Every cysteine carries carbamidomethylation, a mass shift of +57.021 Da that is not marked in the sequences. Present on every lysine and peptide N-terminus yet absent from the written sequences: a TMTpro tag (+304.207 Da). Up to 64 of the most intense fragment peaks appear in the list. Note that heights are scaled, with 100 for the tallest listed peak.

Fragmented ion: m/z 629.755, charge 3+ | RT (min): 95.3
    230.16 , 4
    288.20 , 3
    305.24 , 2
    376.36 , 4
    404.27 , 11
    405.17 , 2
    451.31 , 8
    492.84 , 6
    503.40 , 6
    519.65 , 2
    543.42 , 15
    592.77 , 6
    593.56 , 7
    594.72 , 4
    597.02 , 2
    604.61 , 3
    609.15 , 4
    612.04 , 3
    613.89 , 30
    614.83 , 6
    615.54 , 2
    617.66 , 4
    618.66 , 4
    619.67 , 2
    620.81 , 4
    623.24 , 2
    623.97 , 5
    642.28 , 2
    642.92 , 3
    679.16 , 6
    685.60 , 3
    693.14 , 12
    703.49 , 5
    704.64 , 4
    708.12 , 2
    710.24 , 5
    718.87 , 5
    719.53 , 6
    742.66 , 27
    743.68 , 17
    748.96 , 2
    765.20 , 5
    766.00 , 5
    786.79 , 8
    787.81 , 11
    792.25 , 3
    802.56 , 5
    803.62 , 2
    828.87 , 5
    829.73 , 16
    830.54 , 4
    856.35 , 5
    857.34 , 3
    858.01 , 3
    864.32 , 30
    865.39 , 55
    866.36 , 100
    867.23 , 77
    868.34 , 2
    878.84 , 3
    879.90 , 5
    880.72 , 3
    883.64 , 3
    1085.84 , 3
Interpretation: VVTVVTTKK - 99%
Mods: only the fixed ones
Intensity explained: 17%
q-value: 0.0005
Taxon: Homo sapiens
Precursor neutral mass: 1886.243 Da
Order not fixed by the main ion series: T3-V4
Assignments: 742.66 -> y8^2+; 543.42 -> y4^2+; 693.14 -> y7^2+; 404.27 -> b1; 451.31 -> y1; 503.40 -> b2; 703.49 -> b4; 802.56 -> b5; 376.36 -> a1; 1085.84 -> y4; 883.64 -> y2; 803.62 -> b5 13C; 405.17 -> b1 13C

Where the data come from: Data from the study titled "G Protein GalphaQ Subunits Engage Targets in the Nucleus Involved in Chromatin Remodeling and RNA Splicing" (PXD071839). Sample source (organism): Homo sapiens. The sample: strain: HEK293A; material: cells; extract: streptavidin pulldown of biotinylated proteins; multiplexed conditions: Galphaq(Q209L)-TurboID, Galphaq(wild type)-TurboID, TurboID-CaaX control. The digestion used trypsin. Fragment spectra were generated by CID and measured on Orbitrap Fusion. Fragment m/z values are accurate only to about 0.5.